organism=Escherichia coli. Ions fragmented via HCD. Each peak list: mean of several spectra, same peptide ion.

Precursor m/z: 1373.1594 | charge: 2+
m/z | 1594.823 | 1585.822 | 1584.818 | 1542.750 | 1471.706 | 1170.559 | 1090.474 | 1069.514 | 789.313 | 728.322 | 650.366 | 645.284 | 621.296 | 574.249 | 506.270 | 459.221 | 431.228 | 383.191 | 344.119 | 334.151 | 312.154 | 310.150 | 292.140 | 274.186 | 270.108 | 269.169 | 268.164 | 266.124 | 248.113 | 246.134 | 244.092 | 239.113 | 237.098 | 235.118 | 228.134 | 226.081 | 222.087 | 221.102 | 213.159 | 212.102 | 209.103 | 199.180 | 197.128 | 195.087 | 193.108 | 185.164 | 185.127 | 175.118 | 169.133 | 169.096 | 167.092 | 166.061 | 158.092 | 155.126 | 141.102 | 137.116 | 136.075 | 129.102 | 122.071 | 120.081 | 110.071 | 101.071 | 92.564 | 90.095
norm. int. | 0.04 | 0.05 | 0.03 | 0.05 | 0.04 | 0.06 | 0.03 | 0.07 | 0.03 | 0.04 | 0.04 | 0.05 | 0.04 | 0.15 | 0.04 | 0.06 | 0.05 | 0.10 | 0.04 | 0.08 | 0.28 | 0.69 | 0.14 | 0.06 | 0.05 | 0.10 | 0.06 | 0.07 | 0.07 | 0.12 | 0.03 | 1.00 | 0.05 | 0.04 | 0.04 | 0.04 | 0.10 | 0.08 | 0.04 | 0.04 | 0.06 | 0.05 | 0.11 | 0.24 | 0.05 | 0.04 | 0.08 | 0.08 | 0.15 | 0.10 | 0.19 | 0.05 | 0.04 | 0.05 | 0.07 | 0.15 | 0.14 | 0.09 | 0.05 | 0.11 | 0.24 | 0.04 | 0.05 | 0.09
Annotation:
239.113 → b2
310.150 → b3
506.270 → b5
621.296 → b6
129.102 → y1-H2O
221.102 → b2-H2O
292.140 → b3-H2O
268.164 → int(APV)
312.154 → int(PVD)
383.191 → int(APVD)
459.221 → int(PVDF)
574.249 → int(PVDFD)
110.071 → imm. H
120.081 → imm. F
136.075 → imm. Y
Best candidate: THAPVDFDTAVASTITSH(+57.02)D(+57.02)AGYINK
Estimated probability: 0.35
Alternative assignments: THAPVDFD(+57.02)TAVASTITSH(+57.02)DAGYINK, probability 0.20
Same sequence; the site is what is uncertain.